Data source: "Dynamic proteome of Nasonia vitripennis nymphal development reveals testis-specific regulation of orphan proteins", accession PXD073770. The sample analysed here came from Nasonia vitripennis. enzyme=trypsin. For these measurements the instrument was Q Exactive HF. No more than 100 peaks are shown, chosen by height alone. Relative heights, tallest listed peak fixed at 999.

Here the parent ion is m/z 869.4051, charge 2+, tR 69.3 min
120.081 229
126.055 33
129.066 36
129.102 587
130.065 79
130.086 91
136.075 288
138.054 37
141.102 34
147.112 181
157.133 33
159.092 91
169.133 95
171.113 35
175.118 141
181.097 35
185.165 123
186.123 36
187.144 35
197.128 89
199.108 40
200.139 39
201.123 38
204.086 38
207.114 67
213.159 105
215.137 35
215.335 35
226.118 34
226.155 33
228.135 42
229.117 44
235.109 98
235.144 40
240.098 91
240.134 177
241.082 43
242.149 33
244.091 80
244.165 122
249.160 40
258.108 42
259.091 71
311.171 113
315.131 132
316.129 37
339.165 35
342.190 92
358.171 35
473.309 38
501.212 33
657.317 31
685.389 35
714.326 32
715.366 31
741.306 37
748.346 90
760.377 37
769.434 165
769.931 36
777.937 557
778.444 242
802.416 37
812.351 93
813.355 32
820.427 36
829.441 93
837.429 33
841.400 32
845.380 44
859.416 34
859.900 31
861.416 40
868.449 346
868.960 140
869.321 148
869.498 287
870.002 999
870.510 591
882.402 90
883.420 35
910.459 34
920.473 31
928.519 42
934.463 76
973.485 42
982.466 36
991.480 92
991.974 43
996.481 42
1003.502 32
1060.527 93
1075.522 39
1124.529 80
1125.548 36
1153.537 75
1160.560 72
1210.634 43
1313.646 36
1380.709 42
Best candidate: ANEWIQAIASM(+15.99)M(+15.99)QGR (confidence 90%)
Modifications: oxidation on M11 and oxidation on M12 | Elemental formula: C72H116N22O24S2 | Calculated mass: 1736.7974 Da | Cleavages seen: 7 of 14 | Protein match: Alanine--tRNA ligase (A0A7M7QGL2) | Location: 919-933 | Observed mass: 1736.796 Da
Assignments:
- immonium W, 159.092
- y1+, 175.118
- b3+, 315.131
- y3-H2O+, 342.190
- b4+, 501.212
- y6+, 741.306
- y7-CH4SO+, 748.346
- y7+, 812.351
- y7+ iso1, 813.355
- y9+, 996.481
- y10-CH4SO+, 1060.527
- y10+, 1124.529